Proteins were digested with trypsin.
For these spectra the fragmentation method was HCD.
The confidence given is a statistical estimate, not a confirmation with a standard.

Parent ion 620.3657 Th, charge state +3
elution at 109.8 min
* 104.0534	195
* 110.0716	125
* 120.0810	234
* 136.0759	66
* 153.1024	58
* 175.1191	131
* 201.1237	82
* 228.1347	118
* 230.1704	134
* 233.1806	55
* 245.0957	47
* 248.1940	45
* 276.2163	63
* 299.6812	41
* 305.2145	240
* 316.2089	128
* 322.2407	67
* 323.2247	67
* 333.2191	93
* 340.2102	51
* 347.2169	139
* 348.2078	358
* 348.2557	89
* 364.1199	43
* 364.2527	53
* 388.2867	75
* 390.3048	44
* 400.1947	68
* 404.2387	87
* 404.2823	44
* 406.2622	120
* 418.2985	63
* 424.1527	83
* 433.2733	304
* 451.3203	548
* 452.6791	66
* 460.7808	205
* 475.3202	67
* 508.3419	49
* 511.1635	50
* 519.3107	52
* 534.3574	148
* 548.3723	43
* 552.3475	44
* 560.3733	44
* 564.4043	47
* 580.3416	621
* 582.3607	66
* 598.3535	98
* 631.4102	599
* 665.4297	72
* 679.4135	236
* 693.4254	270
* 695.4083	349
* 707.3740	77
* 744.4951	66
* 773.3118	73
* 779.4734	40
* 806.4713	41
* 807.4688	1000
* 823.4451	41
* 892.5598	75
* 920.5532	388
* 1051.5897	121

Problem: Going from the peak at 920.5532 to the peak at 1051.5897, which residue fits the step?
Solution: The separation is 131.0365, consistent with methionine (M) at residue mass 131.0405.

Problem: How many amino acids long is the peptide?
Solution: A total of 10 residues.

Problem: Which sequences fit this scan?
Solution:
* [+304.2071]-QFINLMLPM[+15.9949]K[+304.2071] | 0.98

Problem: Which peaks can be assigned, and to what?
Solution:
- imm(M), 104.05
- imm(F), 120.08
- int(IN), 228.13
- int(PM[+15.9949]), 245.10
- y2++, 299.68
- cleaved tag, 305.21
- y3-CH4SO++, 316.21
- y3++, 348.21
- b1, 433.27
- y1, 451.32
- y2-CH4SO, 534.36
- a2, 552.35
- b2, 580.34
- y2, 598.35
- y3-CH4SO, 631.41
- a3, 665.43
- b3, 693.43
- y3, 695.41
- y4-CH4SO, 744.50
- a4, 779.47
- b4, 807.47
- a5, 892.56
- b5, 920.55
- b6, 1051.59